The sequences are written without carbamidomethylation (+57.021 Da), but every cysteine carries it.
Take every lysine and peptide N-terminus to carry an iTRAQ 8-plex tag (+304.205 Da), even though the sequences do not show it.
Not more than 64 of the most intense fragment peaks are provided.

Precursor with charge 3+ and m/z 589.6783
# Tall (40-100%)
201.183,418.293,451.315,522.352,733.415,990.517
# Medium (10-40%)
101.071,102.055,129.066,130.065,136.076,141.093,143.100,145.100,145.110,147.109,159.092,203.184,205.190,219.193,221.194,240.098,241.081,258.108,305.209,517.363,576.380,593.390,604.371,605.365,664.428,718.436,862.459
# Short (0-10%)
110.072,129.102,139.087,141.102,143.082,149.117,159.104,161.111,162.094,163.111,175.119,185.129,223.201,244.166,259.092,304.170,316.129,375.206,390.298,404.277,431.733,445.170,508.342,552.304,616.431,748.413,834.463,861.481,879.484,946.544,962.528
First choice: LWEEQLAAAK
P(correct): 0.99
Alternatives: nothing close
PTMs: only the fixed ones | Chemical formula: C67[13C]14H131N19[15N]2O22 | Monoisotopic mass: 1766.0188 Da | Precursor mass error: -3.2 ppm | Matched intensity: 57% | Cleavages seen: 9 of 9 | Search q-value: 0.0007 | Protein match: Glucosidase 2 subunit beta (PRKCSH, P14314) | Residues: 197-206 | Order not shown by the fragments: none
What each peak is:
101.071	imm Q
102.055	imm E
143.082	AA internal
159.092	imm W
185.129	LA internal
240.098	EQ-H2O internal
241.081	EE-H2O internal
258.108	EQ internal
259.092	EE internal
305.209	tag ion
316.129	WE internal
390.298	a1
418.293	b1
445.170	WEE internal
451.315	y1
522.352	y2
576.380	a2
593.390	y3
604.371	b2
664.428	y4
733.415	b3
834.463	a4
862.459	b4
990.517	b5

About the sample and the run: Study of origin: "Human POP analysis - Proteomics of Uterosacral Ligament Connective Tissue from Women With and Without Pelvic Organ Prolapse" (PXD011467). Organism: Homo sapiens. Conditions of this sample: material: uterosacral ligament connective tissue. The digesting enzyme was trypsin. Mass spectrometer: Q Exactive.